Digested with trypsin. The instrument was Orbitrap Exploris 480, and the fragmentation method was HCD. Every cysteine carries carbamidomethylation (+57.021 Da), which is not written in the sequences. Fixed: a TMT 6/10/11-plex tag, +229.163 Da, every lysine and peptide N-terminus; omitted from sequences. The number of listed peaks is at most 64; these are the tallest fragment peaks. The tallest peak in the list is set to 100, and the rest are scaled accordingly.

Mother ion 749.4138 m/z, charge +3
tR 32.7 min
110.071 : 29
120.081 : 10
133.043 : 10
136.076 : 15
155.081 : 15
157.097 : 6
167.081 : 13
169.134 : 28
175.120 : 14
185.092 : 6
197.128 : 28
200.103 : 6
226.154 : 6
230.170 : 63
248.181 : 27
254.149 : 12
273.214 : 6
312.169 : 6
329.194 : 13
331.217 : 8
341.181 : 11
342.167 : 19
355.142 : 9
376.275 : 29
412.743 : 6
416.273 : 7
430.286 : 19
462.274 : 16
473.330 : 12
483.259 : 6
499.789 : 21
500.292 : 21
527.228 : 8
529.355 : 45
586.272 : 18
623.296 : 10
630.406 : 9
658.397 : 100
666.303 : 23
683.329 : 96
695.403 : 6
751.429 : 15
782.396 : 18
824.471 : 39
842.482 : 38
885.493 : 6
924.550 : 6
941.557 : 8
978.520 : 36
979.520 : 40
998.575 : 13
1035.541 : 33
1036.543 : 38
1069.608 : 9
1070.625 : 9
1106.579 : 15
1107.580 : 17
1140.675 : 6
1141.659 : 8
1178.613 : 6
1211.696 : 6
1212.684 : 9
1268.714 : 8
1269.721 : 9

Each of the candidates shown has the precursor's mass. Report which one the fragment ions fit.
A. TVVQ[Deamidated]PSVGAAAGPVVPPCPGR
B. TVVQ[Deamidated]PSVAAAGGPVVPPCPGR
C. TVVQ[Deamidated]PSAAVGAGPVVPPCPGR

A
The b and y ion matches total 18 for A, 16 for B and 16 for C.

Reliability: 99%
Peak identities: 133.043 immonium C(cam), 155.081 GP internal, 157.097 VG internal, 167.081 PS-H2O internal, 169.134 PV-CO internal, 175.120 y1, 185.092 PS internal, 197.128 PV internal, 200.103 GAA internal, 230.170 cleaved tag, 254.149 GPV internal, 312.169 y3-NH3, 329.194 y3, 331.217 b1, 341.181 PSVG internal, 342.167 y6²⁺, 355.142 PPC internal, 430.286 b2, 483.259 PSVGAA internal, 529.355 b3, 586.272 y5, 630.406 a4, 658.397 b4, 666.303 y6-NH3, 683.329 y6, 782.396 y7, 824.471 b6-H2O, 842.482 b6, 941.557 b7, 978.520 y9, 979.520 y9 iso1, 998.575 b8, 1035.541 y10, 1036.543 y10 iso1, 1069.608 b9, 1106.579 y11, 1107.580 y11 iso1, 1268.714 b12, 1269.721 b12 iso1